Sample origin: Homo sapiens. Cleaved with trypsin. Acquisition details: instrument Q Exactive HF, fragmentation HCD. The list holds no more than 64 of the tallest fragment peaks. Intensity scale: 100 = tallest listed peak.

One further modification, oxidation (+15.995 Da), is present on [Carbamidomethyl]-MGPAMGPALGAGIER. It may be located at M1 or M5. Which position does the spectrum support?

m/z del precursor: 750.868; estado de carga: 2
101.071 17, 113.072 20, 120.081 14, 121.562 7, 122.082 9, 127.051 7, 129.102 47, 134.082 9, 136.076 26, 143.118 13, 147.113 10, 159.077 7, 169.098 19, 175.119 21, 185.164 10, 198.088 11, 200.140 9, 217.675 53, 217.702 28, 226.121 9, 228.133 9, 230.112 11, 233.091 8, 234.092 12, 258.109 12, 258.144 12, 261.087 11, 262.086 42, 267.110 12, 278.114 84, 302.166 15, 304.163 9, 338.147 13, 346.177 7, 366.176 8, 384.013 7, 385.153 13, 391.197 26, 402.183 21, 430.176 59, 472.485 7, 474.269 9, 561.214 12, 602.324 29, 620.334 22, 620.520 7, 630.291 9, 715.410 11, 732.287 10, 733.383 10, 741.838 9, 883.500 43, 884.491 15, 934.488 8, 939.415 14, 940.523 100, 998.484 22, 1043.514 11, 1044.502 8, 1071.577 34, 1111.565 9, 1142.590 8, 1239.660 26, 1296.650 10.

The peptide is [Carbamidomethyl]-M[Oxidation]GPAMGPALGAGIER; the site is M1. ion(s): b2 at 262.086, b4 at 430.176 and y11 at 1071.577 | fits: M1 | does not fit: M5.

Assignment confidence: 0.85
Explained peaks:
175.119,y1
304.163,y2
474.269,y4
602.324,y6
715.410,y7
883.500,y9
940.523,y10
1071.577,y11
1142.590,y12
1239.660,y13
620.334,y13++
1296.650,y14
262.086,b2
430.176,b4
561.214,b5
198.088,b2-CH4SO
366.176,b4-CH4SO
234.092,a2
402.183,a4
226.121,GPA internal